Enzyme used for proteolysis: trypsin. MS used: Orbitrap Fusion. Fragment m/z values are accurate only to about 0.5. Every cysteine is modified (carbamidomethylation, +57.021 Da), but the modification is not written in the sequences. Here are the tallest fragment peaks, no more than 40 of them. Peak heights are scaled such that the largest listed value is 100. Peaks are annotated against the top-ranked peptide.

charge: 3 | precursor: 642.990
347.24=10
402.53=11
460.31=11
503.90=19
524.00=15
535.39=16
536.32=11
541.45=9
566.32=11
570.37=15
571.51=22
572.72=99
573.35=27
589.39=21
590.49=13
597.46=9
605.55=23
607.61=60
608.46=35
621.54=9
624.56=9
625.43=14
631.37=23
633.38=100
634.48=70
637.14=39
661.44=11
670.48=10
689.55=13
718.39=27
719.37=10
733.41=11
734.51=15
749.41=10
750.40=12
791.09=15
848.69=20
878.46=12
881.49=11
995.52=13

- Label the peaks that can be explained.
  347.24: y3 +DGR, 460.31: y4 +I, 589.39: y5 +E, 718.39: y6 +E, 881.49: y7 +Y, 995.52: y8 +N, 733.41: y12^2+, 402.53: b7^2+, 524.00: b9^2+ +EN, 605.55: b10^2+ +Y, 734.51: b12^2+ +EE, 791.09: b13^2+ +I, 848.69: b14^2+ +D, 637.14: precursor-H2O^3+, 719.37: y6 13C

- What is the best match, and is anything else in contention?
  HKPVIEVENYEEIDGR
Confidence: very high

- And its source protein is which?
  DUF6530 family protein (B2M23_02425, A0AAC9QRP4), residues 9 to 24 (not unique: other genes encoding it, 1).

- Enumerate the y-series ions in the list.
  y3, y4, y5, y6, y7, y8 and y12.